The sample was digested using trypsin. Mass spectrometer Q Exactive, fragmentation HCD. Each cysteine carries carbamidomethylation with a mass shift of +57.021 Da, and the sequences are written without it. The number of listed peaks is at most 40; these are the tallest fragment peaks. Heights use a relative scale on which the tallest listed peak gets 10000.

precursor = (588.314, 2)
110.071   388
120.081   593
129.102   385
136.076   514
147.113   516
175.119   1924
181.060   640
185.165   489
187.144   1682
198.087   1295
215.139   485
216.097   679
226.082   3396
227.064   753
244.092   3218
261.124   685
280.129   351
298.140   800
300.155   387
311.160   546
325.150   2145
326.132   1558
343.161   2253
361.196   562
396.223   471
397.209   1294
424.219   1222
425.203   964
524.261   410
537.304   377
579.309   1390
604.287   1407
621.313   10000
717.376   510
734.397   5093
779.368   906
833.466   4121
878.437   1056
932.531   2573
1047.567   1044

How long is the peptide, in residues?
Peptide length = 9 residues.

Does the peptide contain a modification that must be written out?
No reportable modification.

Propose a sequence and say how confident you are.
QDVVLPYWR
Chance of being right: 99%

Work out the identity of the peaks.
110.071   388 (unknown)
120.081   593 (unknown)
129.102   385 (unknown)
136.076   514 (immonium Y)
147.113   516 (unknown)
175.119   1924 (y1)
181.060   640 (unknown)
185.165   489 (unknown)
187.144   1682 (unknown)
198.087   1295 (unknown)
215.139   485 (unknown)
216.097   679 (a2)
226.082   3396 (b2-H2O)
227.064   753 (b2-NH3)
244.092   3218 (b2)
261.124   685 (int(PY))
280.129   351 (unknown)
298.140   800 (unknown)
300.155   387 (unknown)
311.160   546 (y4++)
325.150   2145 (b3-H2O)
326.132   1558 (b3-NH3)
343.161   2253 (b3)
361.196   562 (y2)
396.223   471 (unknown)
397.209   1294 (unknown)
424.219   1222 (b4-H2O)
425.203   964 (b4-NH3)
524.261   410 (y3)
537.304   377 (b5-H2O)
579.309   1390 (precursor-H2O++)
604.287   1407 (y4-NH3)
621.313   10000 (y4)
717.376   510 (y5-NH3)
734.397   5093 (y5)
779.368   906 (unknown)
833.466   4121 (y6)
878.437   1056 (unknown)
932.531   2573 (y7)
1047.567   1044 (y8)

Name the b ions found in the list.
b2 and b3.

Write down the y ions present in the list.
y1, y2, y3, y4, y5, y6, y7 and y8.

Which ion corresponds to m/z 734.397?
The peak at m/z 734.397 is assigned to y5, which represents the last 5 residues (LPYWR), charge 1+.

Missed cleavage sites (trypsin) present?
The peptide contains none.